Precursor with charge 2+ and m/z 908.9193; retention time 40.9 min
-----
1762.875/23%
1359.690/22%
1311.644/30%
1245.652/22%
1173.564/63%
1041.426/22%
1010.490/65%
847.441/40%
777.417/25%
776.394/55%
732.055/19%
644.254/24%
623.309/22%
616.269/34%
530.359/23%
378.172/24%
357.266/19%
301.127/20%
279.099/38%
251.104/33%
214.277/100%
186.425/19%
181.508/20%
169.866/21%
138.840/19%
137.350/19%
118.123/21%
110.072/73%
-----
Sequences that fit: {"DYVEHYYAPAAQSFR": 0.90}
Modifications: none
Elemental formula: C84H113N21O25
Monoisotopic mass: 1815.8216 Da
Matched intensity: 47%
Backbone bonds with an ion: 6 of 14
Measured neutral mass: 1815.824 Da
Interpreted peaks: 776.394 y7, 847.441 y8 +A, 1010.490 y9 +Y, 1173.564 y10 +Y, 279.099 b2 +DY, 378.172 b3 +V, 1041.426 b8, 251.104 a2, 301.127 int. HY, 110.072 imm. H

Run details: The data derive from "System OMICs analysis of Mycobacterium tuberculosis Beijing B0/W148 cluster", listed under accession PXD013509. Sample: Mycobacterium tuberculosis. Sample details: material: cells; medium: Middlebrook 7H9 with OADC; extract: whole-cell lysate, in-gel trypsin digest. Proteins were subjected to digestion with trypsin. The spectra were recorded on Q Exactive.